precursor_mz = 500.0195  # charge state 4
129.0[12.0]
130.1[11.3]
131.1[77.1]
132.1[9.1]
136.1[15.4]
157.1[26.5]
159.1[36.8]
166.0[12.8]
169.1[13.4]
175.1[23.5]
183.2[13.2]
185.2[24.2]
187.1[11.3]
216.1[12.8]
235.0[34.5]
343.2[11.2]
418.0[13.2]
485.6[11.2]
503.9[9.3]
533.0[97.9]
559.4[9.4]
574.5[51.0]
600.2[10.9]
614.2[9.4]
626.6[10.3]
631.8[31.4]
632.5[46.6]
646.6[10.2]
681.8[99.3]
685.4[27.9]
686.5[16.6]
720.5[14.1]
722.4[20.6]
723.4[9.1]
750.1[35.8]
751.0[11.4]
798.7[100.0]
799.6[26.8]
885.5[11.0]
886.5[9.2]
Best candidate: SAGSVPHVDGLTRPTYALR
Confidence: near certain, 99%
Modified residues: none
Molecular formula: C87H141N27O27
Monoisotopic mass: 1996.0490 Da
Precursor mass error: -0.1 ppm
Explained intensity: 60%
Fragment assignments: y1 = 175.1, y6 = 720.5, y10²⁺ = 574.5, y11²⁺ = 631.8, y12²⁺ = 681.8, y13²⁺ = 750.1, y14²⁺ = 798.7, y14³⁺ = 533.0, b2 = 159.1, b3 = 216.1, y1-H2O = 157.1, a2 = 131.1, imm Y = 136.1

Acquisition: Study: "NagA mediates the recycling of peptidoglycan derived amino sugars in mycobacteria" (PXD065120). The analysed material came from Mycolicibacterium smegmatis. Protease used: trypsin. Spectrometer: Orbitrap Fusion. MS2 resolution: low (0.5 m/z tolerance).